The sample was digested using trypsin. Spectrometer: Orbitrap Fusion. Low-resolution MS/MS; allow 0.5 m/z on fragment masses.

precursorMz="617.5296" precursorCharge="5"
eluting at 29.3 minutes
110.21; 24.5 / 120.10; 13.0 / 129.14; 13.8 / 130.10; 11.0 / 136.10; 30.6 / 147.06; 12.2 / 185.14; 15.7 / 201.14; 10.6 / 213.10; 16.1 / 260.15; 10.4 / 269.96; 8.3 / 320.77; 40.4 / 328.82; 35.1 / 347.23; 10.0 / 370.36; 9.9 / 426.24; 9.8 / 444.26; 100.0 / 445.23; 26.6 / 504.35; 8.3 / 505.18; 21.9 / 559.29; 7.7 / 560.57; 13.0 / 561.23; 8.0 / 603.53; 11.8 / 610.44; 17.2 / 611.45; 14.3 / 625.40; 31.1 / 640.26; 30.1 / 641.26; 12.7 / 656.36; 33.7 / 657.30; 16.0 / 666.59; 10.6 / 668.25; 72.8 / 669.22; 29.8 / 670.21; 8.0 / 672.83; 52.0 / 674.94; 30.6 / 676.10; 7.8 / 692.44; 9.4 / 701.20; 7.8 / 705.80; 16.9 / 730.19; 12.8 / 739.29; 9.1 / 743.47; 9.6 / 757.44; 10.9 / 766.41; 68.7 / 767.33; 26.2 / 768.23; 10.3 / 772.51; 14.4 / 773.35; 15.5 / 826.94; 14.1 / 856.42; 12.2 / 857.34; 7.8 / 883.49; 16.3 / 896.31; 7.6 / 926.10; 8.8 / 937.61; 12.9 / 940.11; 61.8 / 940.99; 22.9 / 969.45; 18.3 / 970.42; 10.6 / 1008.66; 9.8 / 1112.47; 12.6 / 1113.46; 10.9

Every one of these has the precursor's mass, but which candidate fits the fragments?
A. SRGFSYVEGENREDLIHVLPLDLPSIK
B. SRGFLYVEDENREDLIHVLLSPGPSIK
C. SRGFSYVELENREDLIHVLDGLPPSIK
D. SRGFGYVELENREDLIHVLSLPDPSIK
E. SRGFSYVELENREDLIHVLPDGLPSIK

Option D: SRGFGYVELENREDLIHVLSLPDPSIK. Matched b and y ions per candidate: 10 for A, 9 for B, 8 for C, 26 for D and 8 for E.

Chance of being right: 99%
Assigned peaks: y1 = 147.06 | y2 = 260.15 | y3 = 347.23 | y4 = 444.26 | y5 = 559.29 | y6 = 656.36 | y6++ = 328.82 | y8 = 856.42 | y9 = 969.45 | y11++ = 603.53 | y18+++ = 692.44 | y19+++ = 730.19 | b5 = 505.18 | b6 = 668.25 | b8 = 896.31 | b14++ = 826.94 | b15++ = 883.49 | b16++ = 940.11 | b17++ = 1008.66 | b17+++ = 672.83 | y4-H2O = 426.24 | a6 = 640.26 | a7 = 739.29 | imm F = 120.10 | imm Y = 136.10 | y4 M+1 = 445.23 | y6 M+1 = 657.30 | b6 M+1 = 669.22 | y8 M+1 = 857.34 | y9 M+1 = 970.42